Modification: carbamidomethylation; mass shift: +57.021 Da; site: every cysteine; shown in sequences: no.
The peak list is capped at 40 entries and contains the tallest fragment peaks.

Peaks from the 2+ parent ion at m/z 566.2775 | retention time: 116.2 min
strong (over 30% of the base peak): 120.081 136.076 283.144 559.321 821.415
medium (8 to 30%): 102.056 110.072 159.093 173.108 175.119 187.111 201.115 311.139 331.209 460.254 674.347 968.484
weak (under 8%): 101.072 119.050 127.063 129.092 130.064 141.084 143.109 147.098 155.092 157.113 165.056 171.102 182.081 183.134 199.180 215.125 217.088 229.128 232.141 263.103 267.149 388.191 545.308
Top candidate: YFFDVEVGR
Assignment confidence: secure
Modified residues: none
Chemical formula: C54H74N12O15
Calculated mass: 1130.5397 Da
Error: +0.7 ppm
Explained intensity: 74%
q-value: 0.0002
Peptide ends: one end was not made by the enzyme
Order taken from the database: none
Identified fragments: [(102.056, "immonium E"), (120.081, "immonium F"), (136.076, "immonium Y"), (175.119, "y1"), (232.141, "y2"), (263.103, "internal FD"), (283.144, "a2"), (311.139, "b2"), (331.209, "y3"), (460.254, "y4"), (559.321, "y5"), (674.347, "y6"), (821.415, "y7"), (968.484, "y8")]

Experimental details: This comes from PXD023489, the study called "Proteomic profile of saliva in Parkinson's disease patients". The sample derives from Homo sapiens. Conditions of this sample: material: saliva. The proteins had been digested by trypsin. The experiment used Q Exactive as its mass spectrometer.